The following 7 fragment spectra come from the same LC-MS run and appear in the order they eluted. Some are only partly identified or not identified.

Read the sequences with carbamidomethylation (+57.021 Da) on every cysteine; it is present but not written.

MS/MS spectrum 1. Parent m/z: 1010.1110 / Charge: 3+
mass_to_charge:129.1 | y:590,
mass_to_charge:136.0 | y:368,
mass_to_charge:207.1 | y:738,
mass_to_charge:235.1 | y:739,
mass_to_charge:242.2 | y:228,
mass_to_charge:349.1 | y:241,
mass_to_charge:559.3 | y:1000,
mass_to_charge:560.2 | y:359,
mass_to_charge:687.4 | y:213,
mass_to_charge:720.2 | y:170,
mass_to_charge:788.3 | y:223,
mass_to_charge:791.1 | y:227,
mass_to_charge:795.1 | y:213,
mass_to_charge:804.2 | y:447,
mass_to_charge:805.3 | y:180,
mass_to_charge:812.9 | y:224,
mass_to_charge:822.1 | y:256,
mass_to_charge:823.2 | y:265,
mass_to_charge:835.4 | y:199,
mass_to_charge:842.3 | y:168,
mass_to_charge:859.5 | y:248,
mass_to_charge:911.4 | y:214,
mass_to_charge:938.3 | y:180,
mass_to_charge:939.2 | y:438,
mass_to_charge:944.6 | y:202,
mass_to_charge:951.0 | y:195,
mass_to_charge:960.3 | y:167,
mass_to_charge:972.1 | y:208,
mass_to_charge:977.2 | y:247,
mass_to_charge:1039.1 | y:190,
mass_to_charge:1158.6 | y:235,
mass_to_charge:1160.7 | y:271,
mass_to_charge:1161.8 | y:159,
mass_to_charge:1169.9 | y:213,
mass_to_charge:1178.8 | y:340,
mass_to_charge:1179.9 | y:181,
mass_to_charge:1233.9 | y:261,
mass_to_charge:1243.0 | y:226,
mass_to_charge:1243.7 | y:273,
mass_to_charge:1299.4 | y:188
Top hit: AYIKEDDDEKPQS[Phospho]GDETS[Phospho]ATKPLSSR picked at isotope +1
Estimated probability: 60%
Other candidates: AYIKEDDDEKPQS[Phospho]GDET[Phospho]SATKPLSSR picked at isotope +1, probability 25%; AYIKEDDDEKPQSGDET[Phospho]S[Phospho]ATKPLSSR picked at isotope +1, probability 5%; none of these, probability 10%
Localization is not certain.
Species: Saccharomyces cerevisiae
Explained peaks (first sequence): 349.1 -> y3+, 559.3 -> y5+, 687.4 -> y6+, 788.3 -> y7+, 859.5 -> y8+, 235.1 -> b2+, 720.2 -> b6+, 835.4 -> b7+, 951.0 -> b16++, 1158.6 -> y11-H3PO4+, 207.1 -> a2+, 791.1 -> b21-H3PO4+++ or b13-H2O++, 977.2 -> precursor-H3PO4+++, 136.0 -> Imm-Y, 560.2 -> y5+ iso1

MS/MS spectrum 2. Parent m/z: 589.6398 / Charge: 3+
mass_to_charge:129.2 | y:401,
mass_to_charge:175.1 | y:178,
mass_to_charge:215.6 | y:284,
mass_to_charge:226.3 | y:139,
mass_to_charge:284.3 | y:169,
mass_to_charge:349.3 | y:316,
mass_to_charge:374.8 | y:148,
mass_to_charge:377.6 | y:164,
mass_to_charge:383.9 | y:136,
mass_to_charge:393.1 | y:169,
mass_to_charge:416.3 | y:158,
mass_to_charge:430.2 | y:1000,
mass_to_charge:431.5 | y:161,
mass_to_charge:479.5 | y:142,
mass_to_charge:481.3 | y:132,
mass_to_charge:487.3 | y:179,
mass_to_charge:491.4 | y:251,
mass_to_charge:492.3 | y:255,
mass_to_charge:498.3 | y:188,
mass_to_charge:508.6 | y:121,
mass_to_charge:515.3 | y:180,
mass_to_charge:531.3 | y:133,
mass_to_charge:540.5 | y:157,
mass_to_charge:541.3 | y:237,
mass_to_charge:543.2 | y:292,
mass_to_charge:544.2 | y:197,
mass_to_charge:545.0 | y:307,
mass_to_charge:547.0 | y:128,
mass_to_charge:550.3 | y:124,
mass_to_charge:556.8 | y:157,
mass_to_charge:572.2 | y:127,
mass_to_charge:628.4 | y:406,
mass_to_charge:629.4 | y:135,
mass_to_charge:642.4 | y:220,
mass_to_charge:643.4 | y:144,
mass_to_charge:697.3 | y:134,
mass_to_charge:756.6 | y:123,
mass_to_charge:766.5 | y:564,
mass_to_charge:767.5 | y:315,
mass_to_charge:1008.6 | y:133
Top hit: KLSTIVNQSS[Phospho]PTPASR picked at isotope +1
Estimated probability: 90%
Other candidates: KLSTIVNQS[Phospho]SPTPASR picked at isotope +1, probability 5%
Localization is not certain.
PTMs: phosphorylation on S10
Theoretical neutral mass: 1764.8771 Da
Matched intensity: 40%
Species: Saccharomyces cerevisiae
Residues whose order the peaks leave open: K1-I5, Q8-S10, T12-S15
Explained peaks (first sequence): 175.1 -> y1+, 531.3 -> y5+, 628.4 -> y6+, 543.2 -> b5+, 642.4 -> b6+, 756.6 -> b7+, 697.3 -> y7-H3PO4+, 349.3 -> y7-H3PO4++, 515.3 -> a5+, 215.6 -> b4++ or y4++, 430.2 -> y4+ or b4+, 556.8 -> precursor-H3PO4+++, 629.4 -> y6+ iso1

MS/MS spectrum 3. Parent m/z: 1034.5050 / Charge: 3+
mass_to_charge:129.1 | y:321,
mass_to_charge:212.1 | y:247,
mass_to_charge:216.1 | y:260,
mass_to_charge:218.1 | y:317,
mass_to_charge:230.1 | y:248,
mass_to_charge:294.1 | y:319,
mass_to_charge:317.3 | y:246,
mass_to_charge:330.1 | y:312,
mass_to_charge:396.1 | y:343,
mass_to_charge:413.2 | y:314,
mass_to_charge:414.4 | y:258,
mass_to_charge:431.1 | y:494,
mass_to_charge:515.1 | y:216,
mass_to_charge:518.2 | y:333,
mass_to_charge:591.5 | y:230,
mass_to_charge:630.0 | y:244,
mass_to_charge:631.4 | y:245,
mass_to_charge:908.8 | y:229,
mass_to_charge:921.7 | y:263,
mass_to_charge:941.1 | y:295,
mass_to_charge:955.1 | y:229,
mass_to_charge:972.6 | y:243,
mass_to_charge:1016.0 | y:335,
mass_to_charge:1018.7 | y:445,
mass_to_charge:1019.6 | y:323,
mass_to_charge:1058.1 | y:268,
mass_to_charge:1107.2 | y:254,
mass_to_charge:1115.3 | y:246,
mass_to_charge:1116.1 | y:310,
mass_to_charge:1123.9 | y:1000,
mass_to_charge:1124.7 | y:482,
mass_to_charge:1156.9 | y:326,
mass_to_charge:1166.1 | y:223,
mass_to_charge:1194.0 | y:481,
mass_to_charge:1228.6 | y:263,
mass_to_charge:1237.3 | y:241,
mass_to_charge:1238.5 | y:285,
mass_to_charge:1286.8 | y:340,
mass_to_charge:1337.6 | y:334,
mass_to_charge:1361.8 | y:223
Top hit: NSQTVSGT[Phospho]PITQTESKKEENETISNVAK picked at isotope +1
Estimated probability: 30%
Other candidates: NSQT[Phospho]VSGTPITQTESKKEENETISNVAK picked at isotope +1, probability 30%; NSQTVS[Phospho]GTPITQTESKKEENETISNVAK picked at isotope +1, probability 20%; NS[Phospho]QTVSGTPITQTESKKEENETISNVAK picked at isotope +1, probability 5%; none of these, probability 15%
Localization is not certain.
Species: Saccharomyces cerevisiae
Explained peaks (first sequence): 218.1 -> y2+, 317.3 -> y3+, 518.2 -> y5+, 631.4 -> y6+, 1361.8 -> y12+, 1018.7 -> y18++, 1123.9 -> y20++, 330.1 -> b3+, 129.1 -> y1-H2O+, 413.2 -> y4-H2O+, 1237.3 -> y23-H3PO4++, 216.1 -> y4++ or b4++, 431.1 -> b4+ or y4+, 1286.8 -> b24-H3PO4++ or y24-H3PO4++

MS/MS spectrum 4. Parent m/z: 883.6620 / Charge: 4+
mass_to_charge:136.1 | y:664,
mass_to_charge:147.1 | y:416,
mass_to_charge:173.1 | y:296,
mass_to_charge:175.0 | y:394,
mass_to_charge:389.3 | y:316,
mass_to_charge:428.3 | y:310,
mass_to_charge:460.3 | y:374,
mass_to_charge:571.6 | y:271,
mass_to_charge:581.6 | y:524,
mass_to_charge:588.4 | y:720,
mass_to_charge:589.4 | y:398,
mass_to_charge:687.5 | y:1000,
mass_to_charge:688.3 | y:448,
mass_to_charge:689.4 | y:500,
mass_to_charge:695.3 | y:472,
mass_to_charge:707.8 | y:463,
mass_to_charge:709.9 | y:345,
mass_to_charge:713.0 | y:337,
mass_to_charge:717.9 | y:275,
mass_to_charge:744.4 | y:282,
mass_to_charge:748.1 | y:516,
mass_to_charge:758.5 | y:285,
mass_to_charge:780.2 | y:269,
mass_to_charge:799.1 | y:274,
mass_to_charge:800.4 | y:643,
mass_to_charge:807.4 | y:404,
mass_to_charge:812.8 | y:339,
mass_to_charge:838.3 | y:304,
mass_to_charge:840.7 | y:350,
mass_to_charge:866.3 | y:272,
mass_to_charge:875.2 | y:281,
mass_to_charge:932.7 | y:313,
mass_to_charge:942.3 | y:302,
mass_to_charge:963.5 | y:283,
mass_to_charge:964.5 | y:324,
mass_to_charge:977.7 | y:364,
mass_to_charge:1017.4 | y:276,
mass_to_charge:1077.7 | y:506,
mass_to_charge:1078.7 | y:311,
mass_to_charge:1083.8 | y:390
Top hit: RKS[Phospho]DVTHEEPNNGSYSSNNQENYLVQALTR picked at isotope +1
Estimated probability: 40%
Other candidates: RKSDVT[Phospho]HEEPNNGSYSSNNQENYLVQALTR picked at isotope +1, probability 40%; none of these, probability 20%
Localization is not certain.
Explained peaks (first sequence): 175.0 -> y1+, 389.3 -> y3+, 460.3 -> y4+, 588.4 -> y5+, 687.5 -> y6+, 800.4 -> y7+, 963.5 -> y8+, 1077.7 -> y9+, 744.4 -> b12++, 581.6 -> b10-H3PO4++ or b9++, 695.3 -> b18+++ or b12-H3PO4++, 136.1 -> Imm-Y, 1078.7 -> y9+ iso1

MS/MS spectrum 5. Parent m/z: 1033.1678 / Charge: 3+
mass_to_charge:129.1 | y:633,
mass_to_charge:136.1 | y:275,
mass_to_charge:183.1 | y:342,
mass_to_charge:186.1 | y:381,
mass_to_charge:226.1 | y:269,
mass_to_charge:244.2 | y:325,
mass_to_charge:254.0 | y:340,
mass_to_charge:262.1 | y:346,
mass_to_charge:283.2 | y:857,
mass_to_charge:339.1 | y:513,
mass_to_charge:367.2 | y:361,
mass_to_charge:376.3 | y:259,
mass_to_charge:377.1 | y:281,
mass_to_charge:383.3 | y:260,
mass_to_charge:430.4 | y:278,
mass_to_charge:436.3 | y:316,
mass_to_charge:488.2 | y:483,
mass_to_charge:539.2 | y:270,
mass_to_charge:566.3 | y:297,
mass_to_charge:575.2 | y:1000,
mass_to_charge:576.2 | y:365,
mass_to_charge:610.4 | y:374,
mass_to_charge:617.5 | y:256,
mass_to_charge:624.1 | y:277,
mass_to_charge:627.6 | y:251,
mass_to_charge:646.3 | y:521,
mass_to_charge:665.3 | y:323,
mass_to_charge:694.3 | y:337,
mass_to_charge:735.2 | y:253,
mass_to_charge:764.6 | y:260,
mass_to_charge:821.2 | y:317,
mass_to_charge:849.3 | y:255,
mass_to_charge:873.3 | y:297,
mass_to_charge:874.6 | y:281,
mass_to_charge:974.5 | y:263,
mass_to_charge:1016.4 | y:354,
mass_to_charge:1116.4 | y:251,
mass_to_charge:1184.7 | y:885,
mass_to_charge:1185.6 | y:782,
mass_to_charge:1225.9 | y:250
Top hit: SS[Phospho]PISNEAAKPSFSFPGKPVDVQAPTDDK picked at isotope +1
Estimated probability: 55%
Other candidates: S[Phospho]SPISNEAAKPSFSFPGKPVDVQAPTDDK picked at isotope +1, probability 20%; SSPIS[Phospho]NEAAKPSFSFPGKPVDVQAPTDDK picked at isotope +1, probability 10%
Localization is not certain.
Species: Saccharomyces cerevisiae
Explained peaks (first sequence): 262.1 -> y2+, 377.1 -> y3+, 575.2 -> y5+, 646.3 -> y6+, 873.3 -> y8+, 1184.7 -> y11+, 1016.4 -> y19++, 1116.4 -> y21++, 1225.9 -> b23++, 129.1 -> y1-H2O+, 254.0 -> b3-H3PO4+, 367.2 -> b4-H3PO4+, 849.3 -> b8-NH3+ or y24+++, 576.2 -> y5+ iso1, 1185.6 -> y11+ iso1

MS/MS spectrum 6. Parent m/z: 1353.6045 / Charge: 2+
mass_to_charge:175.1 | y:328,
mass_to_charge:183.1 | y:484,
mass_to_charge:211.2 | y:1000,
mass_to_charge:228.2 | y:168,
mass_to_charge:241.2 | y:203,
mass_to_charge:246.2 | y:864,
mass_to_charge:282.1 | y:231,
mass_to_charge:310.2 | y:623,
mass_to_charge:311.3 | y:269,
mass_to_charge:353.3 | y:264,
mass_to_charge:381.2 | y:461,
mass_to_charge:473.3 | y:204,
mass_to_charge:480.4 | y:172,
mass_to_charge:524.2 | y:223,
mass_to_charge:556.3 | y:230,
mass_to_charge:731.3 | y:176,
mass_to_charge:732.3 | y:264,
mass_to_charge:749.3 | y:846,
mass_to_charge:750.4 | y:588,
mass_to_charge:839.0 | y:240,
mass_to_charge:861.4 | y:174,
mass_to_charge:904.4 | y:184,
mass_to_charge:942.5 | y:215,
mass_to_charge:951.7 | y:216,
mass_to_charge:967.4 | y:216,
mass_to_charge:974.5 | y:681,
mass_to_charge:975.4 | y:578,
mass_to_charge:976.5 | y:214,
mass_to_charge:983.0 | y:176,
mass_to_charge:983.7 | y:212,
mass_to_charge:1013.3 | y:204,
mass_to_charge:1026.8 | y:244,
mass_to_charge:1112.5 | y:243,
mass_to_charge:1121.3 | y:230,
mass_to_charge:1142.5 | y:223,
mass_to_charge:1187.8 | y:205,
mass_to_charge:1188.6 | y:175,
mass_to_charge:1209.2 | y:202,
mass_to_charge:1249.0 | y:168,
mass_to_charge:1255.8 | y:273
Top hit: VAPLVYEEENFEGSS[Phospho]PQPQYDAR picked at isotope +1
Estimated probability: 75%
Other candidates: VAPLVYEEENFEGS[Phospho]SPQPQYDAR picked at isotope +1, probability 15%
Localization is not certain.
Species: Saccharomyces cerevisiae
Explained peaks (first sequence): 175.1 -> y1+, 246.2 -> y2+, 524.2 -> y4+, 749.3 -> y6+, 974.5 -> y8+, 967.4 -> y16++, 381.2 -> b4+, 480.4 -> b5+, 228.2 -> y2-H2O+, 731.3 -> y6-H2O+, 983.0 -> y17-H3PO4++, 353.3 -> a4+, 732.3 -> y6-NH3+ or y13-H3PO4++

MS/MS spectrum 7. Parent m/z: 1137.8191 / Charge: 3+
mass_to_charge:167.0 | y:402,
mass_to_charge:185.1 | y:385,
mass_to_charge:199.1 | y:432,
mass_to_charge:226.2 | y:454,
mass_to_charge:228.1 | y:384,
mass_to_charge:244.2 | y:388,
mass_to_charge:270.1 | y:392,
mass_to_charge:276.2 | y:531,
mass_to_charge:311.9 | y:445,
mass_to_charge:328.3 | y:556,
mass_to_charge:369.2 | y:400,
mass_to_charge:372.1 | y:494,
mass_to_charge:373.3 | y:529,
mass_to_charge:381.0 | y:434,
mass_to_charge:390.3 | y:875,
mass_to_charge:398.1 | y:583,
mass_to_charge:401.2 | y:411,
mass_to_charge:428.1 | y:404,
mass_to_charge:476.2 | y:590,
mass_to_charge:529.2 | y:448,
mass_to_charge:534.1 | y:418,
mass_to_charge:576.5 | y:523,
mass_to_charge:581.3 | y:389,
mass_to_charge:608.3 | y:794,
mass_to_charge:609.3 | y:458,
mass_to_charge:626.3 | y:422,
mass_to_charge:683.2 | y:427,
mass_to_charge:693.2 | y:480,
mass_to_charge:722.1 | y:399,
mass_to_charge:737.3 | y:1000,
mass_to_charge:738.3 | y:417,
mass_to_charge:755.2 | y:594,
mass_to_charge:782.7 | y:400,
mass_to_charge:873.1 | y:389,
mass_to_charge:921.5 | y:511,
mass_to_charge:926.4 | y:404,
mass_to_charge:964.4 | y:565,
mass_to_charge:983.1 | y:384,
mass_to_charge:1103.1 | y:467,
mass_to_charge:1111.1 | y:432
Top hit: QASELPSSFDVNEGDGSES[Phospho]EETANIEAFNEK picked at isotope +1
Estimated probability: 20%
Other candidates: QASELPSSFDVNEGDGSESEET[Phospho]ANIEAFNEK picked at isotope +1, probability 20%; QASELPSSFDVNEGDGS[Phospho]ESEETANIEAFNEK picked at isotope +1, probability 15%; QASELPSS[Phospho]FDVNEGDGSESEETANIEAFNEK picked at isotope +1, probability 15%; none of these, probability 30%
Localization is not certain.
Explained peaks (first sequence): 276.2 -> y2+, 390.3 -> y3+, 608.3 -> y5+, 737.3 -> y6+, 964.4 -> y8+, 529.2 -> b5+, 626.3 -> b6+, 738.3 -> y6+ iso1

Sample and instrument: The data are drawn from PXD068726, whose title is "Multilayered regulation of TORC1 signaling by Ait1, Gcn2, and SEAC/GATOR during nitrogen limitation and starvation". Sampled organism(s): Saccharomyces cerevisiae. Proteins were digested with trypsin. The peptides were measured on Orbitrap Fusion Lumos. The fragment scans are low resolution (about ±0.5 m/z).